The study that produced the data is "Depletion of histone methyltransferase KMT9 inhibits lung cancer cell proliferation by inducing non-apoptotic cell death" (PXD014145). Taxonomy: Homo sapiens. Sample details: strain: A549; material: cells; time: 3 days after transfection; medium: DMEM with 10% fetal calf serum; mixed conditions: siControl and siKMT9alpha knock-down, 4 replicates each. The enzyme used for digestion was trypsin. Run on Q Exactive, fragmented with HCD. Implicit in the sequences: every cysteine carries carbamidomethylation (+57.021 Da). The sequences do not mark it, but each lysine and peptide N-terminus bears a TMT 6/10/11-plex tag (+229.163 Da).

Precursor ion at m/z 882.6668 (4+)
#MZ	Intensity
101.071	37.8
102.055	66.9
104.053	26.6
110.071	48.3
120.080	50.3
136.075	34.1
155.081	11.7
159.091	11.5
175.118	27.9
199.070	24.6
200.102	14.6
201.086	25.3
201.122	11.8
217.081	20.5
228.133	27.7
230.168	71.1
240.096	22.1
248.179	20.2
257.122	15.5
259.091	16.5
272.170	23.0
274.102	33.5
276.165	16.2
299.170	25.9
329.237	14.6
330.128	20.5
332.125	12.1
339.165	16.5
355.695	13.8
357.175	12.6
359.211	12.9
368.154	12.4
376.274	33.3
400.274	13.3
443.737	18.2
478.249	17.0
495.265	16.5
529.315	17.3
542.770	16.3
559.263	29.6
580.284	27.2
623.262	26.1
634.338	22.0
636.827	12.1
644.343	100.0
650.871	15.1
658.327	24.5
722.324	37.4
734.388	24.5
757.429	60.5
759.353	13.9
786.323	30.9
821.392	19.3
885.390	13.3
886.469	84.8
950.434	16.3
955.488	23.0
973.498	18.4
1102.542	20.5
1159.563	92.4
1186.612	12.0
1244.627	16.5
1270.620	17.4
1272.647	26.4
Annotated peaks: 644.343 b4, 1159.563 b9, 886.469 b6, 230.168 whole tag, 102.055 imm(E), 757.429 b5, 101.071 imm(Q), 722.324 y6-64, 136.075 imm(Y), 274.102 int(SEG), 786.323 y6, 559.263 y5-64, 175.118 y1, 104.053 imm(M), 1272.647 b10, 623.262 y5, 299.170 int(VQA), 272.170 y2, 955.488 b7-18, 330.128 int(AEE), 1102.542 b8, 821.392 y7-64, 973.498 b7, 529.315 b3, 339.165 int(EVQ-18), 950.434 y8-64, 329.237 b1, 400.274 b2, 885.390 y7, 357.175 int(EVQ), 332.125 int(MAE)
Top hit: VAEDLESEGLMAEEVQAVQQQEVYGM[+15.9949]M[+15.9949]PR
Certainty: high
Other possibilities: nothing close
Elemental formula: C145[13C]4H240N37[15N]O54S3 | Monoisotopic mass: 3526.6469 Da | Precursor error: -2.5 ppm | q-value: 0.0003 | Order not shown by the fragments: M11-E22, G25-M27